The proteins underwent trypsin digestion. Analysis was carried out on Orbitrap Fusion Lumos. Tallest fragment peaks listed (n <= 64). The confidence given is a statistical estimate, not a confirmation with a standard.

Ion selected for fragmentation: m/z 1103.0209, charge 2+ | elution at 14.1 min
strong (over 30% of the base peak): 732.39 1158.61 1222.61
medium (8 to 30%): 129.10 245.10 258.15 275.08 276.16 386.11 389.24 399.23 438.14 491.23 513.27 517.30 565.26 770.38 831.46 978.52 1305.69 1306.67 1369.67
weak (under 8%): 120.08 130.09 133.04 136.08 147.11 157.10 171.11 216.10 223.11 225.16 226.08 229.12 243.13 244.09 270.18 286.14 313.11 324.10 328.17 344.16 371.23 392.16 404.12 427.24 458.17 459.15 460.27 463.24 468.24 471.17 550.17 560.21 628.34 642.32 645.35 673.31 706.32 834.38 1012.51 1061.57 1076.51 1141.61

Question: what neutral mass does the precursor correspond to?
It comes to 2204.027 Da, via (m/z − 1.00728) × 2.

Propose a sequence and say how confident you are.
LGVENC[Carbamidomethyl]YFPM[Oxidation]FVSQGALEK
How sure: 99%

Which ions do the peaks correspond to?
{"120.08": "Imm-F", "129.10": "y1-H2O", "130.09": "y1-NH3", "133.04": "Imm-C(cam)", "136.08": "Imm-Y", "147.11": "y1", "157.10": "GV internal", "171.11": "b2", "216.10": "SQ internal", "226.08": "EN-H2O internal", "229.12": "VE internal", "243.13": "LE internal", "244.09": "EN internal", "245.10": "PM[Oxidation] internal", "258.15": "y2-H2O", "270.18": "b3", "275.08": "NC[Carbamidomethyl] internal", "276.16": "y2", "286.14": "GVE internal", "324.10": "C[Carbamidomethyl]Y internal", "344.16": "SQGA internal", "371.23": "y3-H2O", "386.11": "ENC[Carbamidomethyl]-H2O internal", "389.24": "y3", "392.16": "FPM[Oxidation] internal", "399.23": "b4", "404.12": "ENC[Carbamidomethyl] internal", "460.27": "y4", "471.17": "C[Carbamidomethyl]YF internal", "491.23": "PM[Oxidation]FV internal", "513.27": "b5", "517.30": "y5", "628.34": "y6-NH3", "645.35": "y6", "673.31": "b6", "706.32": "PM[Oxidation]FVSQ internal", "732.39": "y7", "831.46": "y8", "978.52": "y9", "1061.57": "y10-CH4SO", "1158.61": "y11-CH4SO", "1222.61": "y11", "1369.67": "y12"}

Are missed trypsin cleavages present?
None were missed.

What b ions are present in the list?
b2, b3, b4, b5 and b6.

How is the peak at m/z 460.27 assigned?
That's y4 at m/z 460.27, in other words the last 4 residues (ALEK), charge 1+.

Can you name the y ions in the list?
y1, y2, y3, y4, y5, y6, y7, y8, y9, y11 and y12.